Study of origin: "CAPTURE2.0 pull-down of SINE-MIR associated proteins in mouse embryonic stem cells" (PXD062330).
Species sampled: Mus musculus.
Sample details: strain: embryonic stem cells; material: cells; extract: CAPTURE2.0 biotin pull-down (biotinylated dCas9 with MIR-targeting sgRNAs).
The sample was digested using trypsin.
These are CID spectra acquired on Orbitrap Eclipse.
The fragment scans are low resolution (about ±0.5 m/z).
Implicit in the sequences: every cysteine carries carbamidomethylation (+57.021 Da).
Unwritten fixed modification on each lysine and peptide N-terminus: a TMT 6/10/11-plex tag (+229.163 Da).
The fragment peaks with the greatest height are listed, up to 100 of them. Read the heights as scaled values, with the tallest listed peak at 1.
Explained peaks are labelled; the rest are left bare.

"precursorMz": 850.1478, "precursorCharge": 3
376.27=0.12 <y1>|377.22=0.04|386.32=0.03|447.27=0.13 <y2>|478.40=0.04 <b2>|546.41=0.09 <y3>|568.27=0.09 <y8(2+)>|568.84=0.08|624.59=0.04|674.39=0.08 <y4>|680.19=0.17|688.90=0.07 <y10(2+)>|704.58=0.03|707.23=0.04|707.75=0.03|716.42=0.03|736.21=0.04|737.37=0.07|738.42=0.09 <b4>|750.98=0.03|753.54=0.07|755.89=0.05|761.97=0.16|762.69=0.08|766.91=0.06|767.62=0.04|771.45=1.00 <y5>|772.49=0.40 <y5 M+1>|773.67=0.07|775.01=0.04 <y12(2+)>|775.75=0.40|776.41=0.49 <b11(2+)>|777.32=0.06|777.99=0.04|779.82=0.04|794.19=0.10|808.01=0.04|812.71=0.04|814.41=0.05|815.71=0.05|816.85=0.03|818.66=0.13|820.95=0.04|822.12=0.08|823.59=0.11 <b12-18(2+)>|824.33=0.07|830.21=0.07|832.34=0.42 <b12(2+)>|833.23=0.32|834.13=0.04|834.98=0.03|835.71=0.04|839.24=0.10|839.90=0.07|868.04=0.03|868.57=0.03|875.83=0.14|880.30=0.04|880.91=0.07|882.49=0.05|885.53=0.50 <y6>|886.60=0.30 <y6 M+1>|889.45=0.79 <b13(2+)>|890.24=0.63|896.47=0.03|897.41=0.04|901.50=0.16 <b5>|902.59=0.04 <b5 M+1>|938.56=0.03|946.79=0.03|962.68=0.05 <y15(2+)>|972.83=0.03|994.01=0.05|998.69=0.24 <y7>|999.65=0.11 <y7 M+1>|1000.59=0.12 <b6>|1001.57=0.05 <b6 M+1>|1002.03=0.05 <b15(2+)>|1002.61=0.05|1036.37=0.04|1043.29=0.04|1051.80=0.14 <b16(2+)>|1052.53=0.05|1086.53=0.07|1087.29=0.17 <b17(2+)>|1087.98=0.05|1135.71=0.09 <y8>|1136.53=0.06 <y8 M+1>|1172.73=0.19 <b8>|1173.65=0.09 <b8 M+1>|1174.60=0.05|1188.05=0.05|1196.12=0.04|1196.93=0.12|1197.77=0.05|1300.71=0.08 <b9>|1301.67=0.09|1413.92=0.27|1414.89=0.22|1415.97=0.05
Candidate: FTFLYVGDQLHLNPQVAK (99%)
PTMs: only the fixed ones | Elemental formula: C115[13C]8H188N26[15N]2O30 | Mass error: -1.6 ppm | Explained intensity: 54% | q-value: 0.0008 | Protein: Histone-lysine N-methyltransferase NSD2 (Nsd2, Q8BVE8) | Taxon: Mus musculus | Observed mass: 2547.422 Da